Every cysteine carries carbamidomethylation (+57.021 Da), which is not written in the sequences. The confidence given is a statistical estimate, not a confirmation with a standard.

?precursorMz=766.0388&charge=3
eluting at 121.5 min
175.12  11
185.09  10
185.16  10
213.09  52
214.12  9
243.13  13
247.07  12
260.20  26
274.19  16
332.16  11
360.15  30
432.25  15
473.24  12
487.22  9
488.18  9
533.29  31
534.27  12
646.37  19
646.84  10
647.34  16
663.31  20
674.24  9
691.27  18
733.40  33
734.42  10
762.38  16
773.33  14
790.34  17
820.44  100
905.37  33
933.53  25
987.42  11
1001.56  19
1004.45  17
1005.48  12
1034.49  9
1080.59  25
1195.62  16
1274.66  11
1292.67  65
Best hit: MDATSANVDVPDFLSSLTGDIK [0.99]
PTMs: none; Elemental formula: C98H158N24O37S; Calculated monoisotopic mass: 2295.0940 Da; Error: +0.2 ppm; Intensity explained: 79%; Bond coverage: 14 of 21; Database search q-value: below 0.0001; From protein: Glutamyl-tRNA(Gln) amidotransferase subunit A (gatA, A0ABM5LTF3); Residues: 236-257; Protein's organism: Bacillus atrophaeus; Precursor neutral mass: 2295.095 Da; Order taken from the database: M1-D2, A3-N7, G19-D20, I21-K22
Assignments: 260.20 (y2); 432.25 (y4); 533.29 (y5); 646.37 (y6); 733.40 (y7); 820.44 (y8); 933.53 (y9); 1080.59 (y10); 1195.62 (y11); 1292.67 (y12); 646.84 (y12^2); 247.07 (b2); 691.27 (b7); 790.34 (b8); 905.37 (b9); 1004.45 (b10); 1274.66 (y12-H2O); 488.18 (b5-H2O); 674.24 (b7-NH3); 773.33 (b8-NH3); 987.42 (b10-NH3); 185.09 (internal PD-CO); 213.09 (internal PD); 214.12 (internal NV); 360.15 (internal PDF); 473.24 (internal PDFL); 647.34 (y12^2 isotope)

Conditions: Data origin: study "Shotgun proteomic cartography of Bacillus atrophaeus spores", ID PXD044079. The sample was taken from Bacillus atrophaeus ATCC 9372. Spore proteins briefly migrated on SDS-PAGE, excised as a single band, trypsin digested, and analysed by LC-MS/MS on a Q Exactive HF. Recorded for this sample: strain: ATCC 9372; material: spores; extract: SDS-PAGE single band, trypsin digest. Protease used: trypsin. The spectra were recorded on Q Exactive HF.